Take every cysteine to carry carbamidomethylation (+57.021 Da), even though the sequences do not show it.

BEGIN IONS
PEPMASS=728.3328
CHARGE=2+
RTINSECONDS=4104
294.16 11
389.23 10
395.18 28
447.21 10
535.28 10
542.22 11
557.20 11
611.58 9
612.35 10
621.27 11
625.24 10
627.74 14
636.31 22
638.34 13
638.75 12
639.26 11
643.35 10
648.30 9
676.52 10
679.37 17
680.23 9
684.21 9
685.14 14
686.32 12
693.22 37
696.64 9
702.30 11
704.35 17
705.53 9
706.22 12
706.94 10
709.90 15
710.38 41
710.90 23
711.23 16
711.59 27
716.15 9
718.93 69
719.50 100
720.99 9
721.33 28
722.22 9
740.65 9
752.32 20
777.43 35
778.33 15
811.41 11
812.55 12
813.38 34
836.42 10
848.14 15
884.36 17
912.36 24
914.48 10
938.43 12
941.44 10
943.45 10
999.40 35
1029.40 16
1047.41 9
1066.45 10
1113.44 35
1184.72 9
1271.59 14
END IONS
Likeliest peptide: LASANSCNGWTFK, probability 99%
Mods: only the fixed ones | Chemical formula: C63H94N18O20S | Calculated monoisotopic mass: 1454.6612 Da | Taxon: Prymnesium parvum | Observed mass: 1454.651 Da
Peak assignments: 294.16 y2, 395.18 y3, 638.34 y5, 752.32 y6, 912.36 y7, 999.40 y8, 1113.44 y9, 557.20 y9^2, 1271.59 y11, 636.31 y11^2, 704.35 b7, 621.27 y5-17, 719.50 p-18^2, 705.53 b7 M+1

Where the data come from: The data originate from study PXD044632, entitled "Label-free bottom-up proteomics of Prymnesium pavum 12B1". Sample from Prymnesium parvum. The sample: strain: 12B1; material: lyophilized cell pellet; extract: tryptic peptides (urea/SDS lysate). Peptides were produced with trypsin as the protease. Instrument = Orbitrap Fusion; fragmentation = CID. MS2 resolution: low (0.5 m/z tolerance).